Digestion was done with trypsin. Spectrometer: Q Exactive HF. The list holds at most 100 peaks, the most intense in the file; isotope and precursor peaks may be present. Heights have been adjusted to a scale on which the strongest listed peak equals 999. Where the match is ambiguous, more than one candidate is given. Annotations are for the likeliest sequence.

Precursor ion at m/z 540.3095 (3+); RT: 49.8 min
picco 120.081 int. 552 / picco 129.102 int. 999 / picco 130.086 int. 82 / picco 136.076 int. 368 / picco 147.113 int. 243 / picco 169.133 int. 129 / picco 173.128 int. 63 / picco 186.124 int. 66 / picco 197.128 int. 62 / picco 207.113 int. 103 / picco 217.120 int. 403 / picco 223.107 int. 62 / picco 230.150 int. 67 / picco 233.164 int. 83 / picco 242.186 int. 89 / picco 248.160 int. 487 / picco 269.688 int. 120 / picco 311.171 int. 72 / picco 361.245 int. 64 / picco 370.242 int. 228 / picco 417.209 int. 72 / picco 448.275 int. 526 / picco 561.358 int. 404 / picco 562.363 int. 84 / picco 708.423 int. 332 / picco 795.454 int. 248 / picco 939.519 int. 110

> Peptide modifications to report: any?
Nope.

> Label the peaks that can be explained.
m/z 147.113: y1
m/z 248.160: y2
m/z 361.245: y3
m/z 448.275: y4
m/z 561.358: y5
m/z 708.423: y6
m/z 795.454: y7
m/z 939.519: y9
m/z 242.186: b2
m/z 370.242: b3
m/z 129.102: y1-H2O
m/z 130.086: y1-NH3
m/z 230.150: y2-H2O
m/z 169.133: internal-PV-CO
m/z 197.128: internal-PV
m/z 311.171: internal-PVN
m/z 120.081: imm. F
m/z 562.363: y5+i

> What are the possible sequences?
LKQPVNGSSFISITK, probability 0.99

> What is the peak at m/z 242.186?
The annotation at m/z 242.186 is b2, which stands for the first 2 residues (LK), charge 1+.

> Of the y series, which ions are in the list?
y1, y2, y3, y4, y5, y6, y7 and y9.